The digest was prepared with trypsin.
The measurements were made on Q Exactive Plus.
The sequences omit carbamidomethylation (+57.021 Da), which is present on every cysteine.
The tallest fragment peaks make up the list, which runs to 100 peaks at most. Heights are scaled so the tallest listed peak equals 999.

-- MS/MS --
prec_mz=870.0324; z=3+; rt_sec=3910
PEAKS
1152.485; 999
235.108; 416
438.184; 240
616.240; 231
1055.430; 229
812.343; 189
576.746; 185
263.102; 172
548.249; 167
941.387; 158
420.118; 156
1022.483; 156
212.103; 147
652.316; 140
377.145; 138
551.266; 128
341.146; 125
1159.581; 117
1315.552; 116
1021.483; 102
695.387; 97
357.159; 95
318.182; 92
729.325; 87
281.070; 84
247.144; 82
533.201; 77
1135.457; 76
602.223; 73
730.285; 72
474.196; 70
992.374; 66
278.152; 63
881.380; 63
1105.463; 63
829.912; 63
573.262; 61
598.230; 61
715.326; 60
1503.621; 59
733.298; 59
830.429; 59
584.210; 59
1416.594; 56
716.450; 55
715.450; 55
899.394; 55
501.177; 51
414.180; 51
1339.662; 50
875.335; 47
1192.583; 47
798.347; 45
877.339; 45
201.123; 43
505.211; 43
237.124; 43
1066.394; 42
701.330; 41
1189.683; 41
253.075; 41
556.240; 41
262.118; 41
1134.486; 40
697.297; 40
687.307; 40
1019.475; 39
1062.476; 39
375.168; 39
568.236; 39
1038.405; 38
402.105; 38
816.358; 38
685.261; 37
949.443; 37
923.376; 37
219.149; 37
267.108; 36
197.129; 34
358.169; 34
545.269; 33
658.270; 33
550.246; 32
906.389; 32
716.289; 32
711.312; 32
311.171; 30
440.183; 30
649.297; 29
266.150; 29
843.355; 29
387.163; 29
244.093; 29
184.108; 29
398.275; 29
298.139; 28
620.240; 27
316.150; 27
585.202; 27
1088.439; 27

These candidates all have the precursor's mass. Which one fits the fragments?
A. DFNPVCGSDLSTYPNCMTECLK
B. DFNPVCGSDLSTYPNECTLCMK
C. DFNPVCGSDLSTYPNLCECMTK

B fits best. How many b and y ions does each candidate match? 16 for A, 21 for B and 16 for C.

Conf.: 99%
Fragment matches:
278.152,y(2)
438.184,y(3)
551.266,y(4)
652.316,y(5)
812.343,y(6)
941.387,y(7)
1055.430,y(8)
1152.485,y(9)
576.746,y(9)++
1315.552,y(10)
658.270,y(10)++
1416.594,y(11)
1503.621,y(12)
263.102,b(2)
377.145,b(3)
474.196,b(4)
573.262,b(5)
733.298,b(6)
877.339,b(8)
992.374,b(9)
1105.463,b(10)
923.376,y(7)-H2O
1038.405,y(8)-NH3
1134.486,y(9)-H2O
1135.457,y(9)-NH3
568.236,y(9)-NH3++
556.240,b(5)-NH3
1088.439,b(10)-NH3
235.108,a(2)
545.269,a(5)
184.108,int(NP-CO)
197.129,int(PV)
201.123,int(LS)
212.103,int(NP)
244.093,int(NE)
262.118,int(FN)
298.139,int(SDL-H2O)
311.171,int(NPV)
316.150,int(SDL)
341.146,int(PNE)
357.159,int(PVC)
375.168,int(YPN)
414.180,int(PVCG)
420.118,int(CGSD)
501.177,int(PNEC)
602.223,int(PNECT)
616.240,int(PVCGSD)
Likely co-fragmented peptide: KGVLFGLPGAFTPGCSK/2 at m/z 868.46, with b(4) 398.275, y(5) 548.249, y(6) 649.297, b(7) 715.450